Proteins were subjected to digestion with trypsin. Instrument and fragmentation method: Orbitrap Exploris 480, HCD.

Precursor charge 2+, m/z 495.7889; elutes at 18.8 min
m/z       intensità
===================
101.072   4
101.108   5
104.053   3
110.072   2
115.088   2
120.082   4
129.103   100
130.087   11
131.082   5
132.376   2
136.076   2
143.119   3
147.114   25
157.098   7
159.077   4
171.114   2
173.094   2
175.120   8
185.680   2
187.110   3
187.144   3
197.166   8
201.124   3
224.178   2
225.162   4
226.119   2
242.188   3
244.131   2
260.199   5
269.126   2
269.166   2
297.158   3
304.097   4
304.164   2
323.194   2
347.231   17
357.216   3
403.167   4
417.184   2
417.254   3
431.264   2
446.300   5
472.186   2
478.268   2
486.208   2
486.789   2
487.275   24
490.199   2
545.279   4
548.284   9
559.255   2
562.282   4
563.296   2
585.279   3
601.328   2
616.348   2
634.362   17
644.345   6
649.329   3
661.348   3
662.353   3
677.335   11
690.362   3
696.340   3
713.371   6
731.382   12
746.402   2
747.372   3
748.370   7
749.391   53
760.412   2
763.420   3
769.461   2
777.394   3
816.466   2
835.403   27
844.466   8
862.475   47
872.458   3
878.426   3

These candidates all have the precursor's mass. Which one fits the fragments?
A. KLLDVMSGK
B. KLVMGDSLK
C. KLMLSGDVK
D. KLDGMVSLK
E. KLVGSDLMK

D - KLDGMVSLK. Matching b and y ions: 5 for A, 9 for B, 5 for C, 13 for D and 6 for E.

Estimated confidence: high, 99%
Peak assignments: 101.108 = a1 | 104.053 = M immonium | 129.103 = y1-H2O | 130.087 = y1-NH3 | 147.114 = y1 | 187.110 = int(VS) | 201.124 = int(SL) | 224.178 = b2-H2O | 225.162 = b2-NH3 | 242.188 = b2 | 260.199 = y2 | 304.097 = int(DGM) | 347.231 = y3 | 357.216 = b3 | 403.167 = int(DGMV) | 417.184 = int(LDGM) | 446.300 = y4 | 486.789 = precursor-H2O²⁺ | 487.275 = precursor-NH3²⁺ | 545.279 = b5 | 616.348 = y6-H2O | 634.362 = y6 | 644.345 = b6 | 713.371 = b7-H2O | 731.382 = b7 | 749.391 = y7 | 816.466 = a8 | 844.466 = b8 | 862.475 = y8